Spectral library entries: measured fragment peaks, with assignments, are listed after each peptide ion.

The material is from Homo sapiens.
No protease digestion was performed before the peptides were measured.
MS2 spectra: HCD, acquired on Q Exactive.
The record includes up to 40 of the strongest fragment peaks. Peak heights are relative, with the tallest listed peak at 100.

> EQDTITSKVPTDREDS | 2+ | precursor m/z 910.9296
128.114  5;
129.065  6;
129.102  12;
138.054  19;
150.236  6;
168.065  11;
184.170  37;
186.076  6;
204.087  13;
215.139  5 = internal-TI;
240.098  11 = b2-18;
258.108  7 = b2;
287.233  16;
355.126  8 = b3-18;
420.447  6;
438.160  19;
448.865  5;
456.172  25 = b4-18;
457.165  6 = b4-17;
474.184  7 = b4;
506.222  18 = y4;
569.257  8 = b5-18;
670.304  8 = b6-18;
724.873  7 = y13^2+;
725.361  7;
782.882  8;
819.344  100 = y7;
858.404  7 = b15^2+;
893.414  12;
901.409  7;
901.926  48 = p-18^2+;
918.415  35 = y8;
984.503  14 = b9-18;
1002.513  25 = b9;
1046.505  15 = y9;
1133.546  23 = y10;
1134.533  13;
1234.586  36 = y11;
1347.683  10 = y12;
1563.737  11 = y14
How sure: confident, 99%